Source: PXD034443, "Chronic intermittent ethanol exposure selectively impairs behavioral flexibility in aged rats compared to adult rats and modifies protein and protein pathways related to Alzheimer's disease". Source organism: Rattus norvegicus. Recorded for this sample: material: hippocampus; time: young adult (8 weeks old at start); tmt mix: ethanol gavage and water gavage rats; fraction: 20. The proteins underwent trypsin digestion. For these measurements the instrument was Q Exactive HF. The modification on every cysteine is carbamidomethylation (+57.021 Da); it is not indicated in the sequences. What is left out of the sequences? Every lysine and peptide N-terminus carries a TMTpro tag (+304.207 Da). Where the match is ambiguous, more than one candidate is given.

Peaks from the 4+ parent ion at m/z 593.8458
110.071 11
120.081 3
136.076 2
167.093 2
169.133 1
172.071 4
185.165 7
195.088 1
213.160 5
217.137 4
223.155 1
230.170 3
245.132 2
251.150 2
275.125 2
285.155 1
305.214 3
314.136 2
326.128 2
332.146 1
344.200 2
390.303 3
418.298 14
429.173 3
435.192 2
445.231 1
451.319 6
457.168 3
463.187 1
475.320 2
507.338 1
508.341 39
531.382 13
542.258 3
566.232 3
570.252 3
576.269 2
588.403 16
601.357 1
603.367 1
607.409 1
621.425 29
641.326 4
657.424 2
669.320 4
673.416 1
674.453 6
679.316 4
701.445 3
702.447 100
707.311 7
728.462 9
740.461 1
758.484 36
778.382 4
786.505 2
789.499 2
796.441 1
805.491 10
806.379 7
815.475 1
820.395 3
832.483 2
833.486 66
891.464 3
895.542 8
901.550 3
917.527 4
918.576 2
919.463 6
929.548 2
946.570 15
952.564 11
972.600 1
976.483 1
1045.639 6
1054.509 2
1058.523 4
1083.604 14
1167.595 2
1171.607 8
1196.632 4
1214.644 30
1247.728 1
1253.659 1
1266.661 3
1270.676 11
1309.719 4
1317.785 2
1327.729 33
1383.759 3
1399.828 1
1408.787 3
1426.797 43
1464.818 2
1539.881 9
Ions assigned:
imm(H): 110.071
internal-GH-CO: 167.093
internal-GN: 172.071
internal-IV-CO: 185.165
internal-GH: 195.088
internal-IV: 213.160
internal-MI-CO: 217.137
internal-HL-CO: 223.155
internal-MI: 245.132
internal-HL: 251.150
internal-HH: 275.125
internal-LGN: 285.155
tag ion: 305.214
internal-MGH: 326.128
internal-GHH: 332.146
internal-MIV: 344.200
a1: 390.303
b1: 418.298
internal-GHHL: 445.231
y1: 451.319
internal-MMGH: 457.168
internal-MGHH: 463.187
y2: 508.341
b2: 531.382
b3: 588.403
y3: 621.425
a4: 674.453
b4: 702.447
y4: 758.484
a5: 805.491
b5-H2O: 815.475
b5: 833.486
y5: 895.542
a6: 918.576
b6-NH3: 929.548
b6: 946.570
y6: 952.564
b7: 1045.639
y7: 1083.604
y8: 1214.644
y9: 1327.729
y10: 1426.797
y11: 1539.881
Candidates, best first:
1. LLGNMIVIMMGHHLGK (secure, 99%)
Chemical formula: C94[13C]14H184N24[15N]4O24S3; Theoretical neutral mass: 2371.3552 Da; Explained intensity: 78%; Bond coverage: 15 of 15; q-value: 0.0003; Observed mass: 2371.354 Da; Order taken from the database: none